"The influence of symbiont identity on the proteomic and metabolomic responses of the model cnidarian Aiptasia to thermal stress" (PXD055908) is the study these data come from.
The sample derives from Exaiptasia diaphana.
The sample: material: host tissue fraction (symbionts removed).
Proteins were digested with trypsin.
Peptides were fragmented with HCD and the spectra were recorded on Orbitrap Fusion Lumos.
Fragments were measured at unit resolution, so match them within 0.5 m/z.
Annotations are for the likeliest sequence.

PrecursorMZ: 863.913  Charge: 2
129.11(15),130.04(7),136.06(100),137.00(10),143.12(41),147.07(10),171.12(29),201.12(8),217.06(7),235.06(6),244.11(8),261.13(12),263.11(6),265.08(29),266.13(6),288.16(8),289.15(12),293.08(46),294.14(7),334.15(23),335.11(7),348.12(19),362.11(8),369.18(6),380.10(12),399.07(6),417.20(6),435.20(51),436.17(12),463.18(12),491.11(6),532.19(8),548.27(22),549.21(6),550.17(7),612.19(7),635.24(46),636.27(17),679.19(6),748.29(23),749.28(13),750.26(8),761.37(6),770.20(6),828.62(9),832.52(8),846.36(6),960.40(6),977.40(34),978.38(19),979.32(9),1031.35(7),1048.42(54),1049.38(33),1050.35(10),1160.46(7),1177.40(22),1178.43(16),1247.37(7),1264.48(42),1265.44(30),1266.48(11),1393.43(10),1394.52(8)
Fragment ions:
ion	m/z
y1	147.07
y2	261.13
y3	348.12
y4	435.20
y5	548.27
y6	635.24
y7	748.29
y9	977.40
y10	1048.42
y11	1177.40
y12	1264.48
y15^2+	828.62
b2	171.12
b3	334.15
b4	463.18
b5	550.17
b6	679.19
b7	750.26
y1-18	129.11
y2-17	244.11
y4-18	417.20
y9-17	960.40
y10-17	1031.35
y11-17	1160.46
b5-18	532.19
a2	143.12
imm(Y)	136.06
y4 M+1	436.17
y5 M+1	549.21
y6 M+1	636.27
y7 M+1	749.28
y9 M+1	978.38
y10 M+1	1049.38
y11 M+1	1178.43
y12 M+1	1265.44
Interpretation: AVYESEANDLSLSSNK
Probability correct: 99%
Modifications: none
Formula: C72H115N19O30
Calculated monoisotopic mass: 1725.8057 Da
Observed mass: 1725.811 Da